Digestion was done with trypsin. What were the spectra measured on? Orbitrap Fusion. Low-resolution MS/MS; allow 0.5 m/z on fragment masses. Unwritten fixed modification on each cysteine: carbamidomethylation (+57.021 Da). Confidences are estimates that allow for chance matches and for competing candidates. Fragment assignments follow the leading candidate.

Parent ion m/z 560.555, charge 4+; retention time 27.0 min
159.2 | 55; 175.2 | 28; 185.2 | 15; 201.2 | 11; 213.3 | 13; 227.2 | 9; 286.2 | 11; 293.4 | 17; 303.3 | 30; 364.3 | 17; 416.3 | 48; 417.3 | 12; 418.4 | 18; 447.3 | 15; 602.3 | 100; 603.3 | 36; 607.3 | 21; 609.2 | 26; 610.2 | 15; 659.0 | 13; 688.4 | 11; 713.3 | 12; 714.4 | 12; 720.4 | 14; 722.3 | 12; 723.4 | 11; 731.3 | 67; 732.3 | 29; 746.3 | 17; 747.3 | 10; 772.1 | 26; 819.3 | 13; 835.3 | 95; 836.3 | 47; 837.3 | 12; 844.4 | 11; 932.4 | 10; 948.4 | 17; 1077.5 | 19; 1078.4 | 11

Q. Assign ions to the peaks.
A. 159.2 imm. W | 175.2 y1 | 185.2 a2 | 213.3 b2 or y3++ | 609.2 y9++ | 659.0 y10++ | 772.1 y12++ | 844.4 b14++

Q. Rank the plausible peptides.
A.
- VLVQQEPEVLDHWLQLHR: very strong

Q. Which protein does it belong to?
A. Uncharacterized protein, isoform A (Dmel\CG5877, Q9VXW9, Drosophila melanogaster), residues 178 to 195.

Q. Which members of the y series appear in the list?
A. y1, y9, y10 and y12.

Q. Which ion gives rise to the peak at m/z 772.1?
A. m/z 772.1 = y12++; the last 12 residues (PEVLDHWLQLHR), charge 2+.